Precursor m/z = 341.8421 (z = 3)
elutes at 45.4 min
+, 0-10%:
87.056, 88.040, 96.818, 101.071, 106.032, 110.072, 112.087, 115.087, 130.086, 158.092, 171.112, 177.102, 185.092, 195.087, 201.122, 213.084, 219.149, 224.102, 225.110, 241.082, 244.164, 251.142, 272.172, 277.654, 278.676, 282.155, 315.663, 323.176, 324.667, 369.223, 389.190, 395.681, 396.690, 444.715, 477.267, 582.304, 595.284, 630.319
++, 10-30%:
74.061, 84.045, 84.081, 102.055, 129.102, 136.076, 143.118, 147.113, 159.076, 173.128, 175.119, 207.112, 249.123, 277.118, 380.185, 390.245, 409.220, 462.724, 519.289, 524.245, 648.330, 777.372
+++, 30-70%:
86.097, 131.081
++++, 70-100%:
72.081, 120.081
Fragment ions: 175.119 (y1 +R) | 390.245 (y3 +SK) | 519.289 (y4 +E) | 648.330 (y5 +E) | 324.667 (y5++) | 777.372 (y6 +E) | 389.190 (y6++) | 462.724 (y7++ +F) | 158.092 (y1-NH3) | 251.142 (y4-H2O++) | 630.319 (y5-H2O) | 315.663 (y5-H2O++) | 380.185 (y6-H2O++) | 219.149 (a2) | 249.123 (internal-FE-CO) | 277.118 (internal-FE) | 72.081 (Imm-V) | 84.045 (Imm-E-H2O) | 84.081 (Imm-K-NH3) | 102.055 (Imm-E) | 112.087 (Imm-R-NH3) | 120.081 (Imm-F)
Best hit: VFEEESKR - 99%
PTMs: none
Molecular formula: C44H70N12O16
Calculated monoisotopic mass: 1022.5033 Da
Observed mass: 1022.504 Da
Residues the ladder does not order: S6-K7

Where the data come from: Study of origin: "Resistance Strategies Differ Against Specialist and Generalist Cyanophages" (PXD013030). Conditions of this sample: organism: Synechococcus; treatment: cyanophage infection. The proteins had been digested by trypsin. Recorded with HCD fragmentation (instrument: Q Exactive).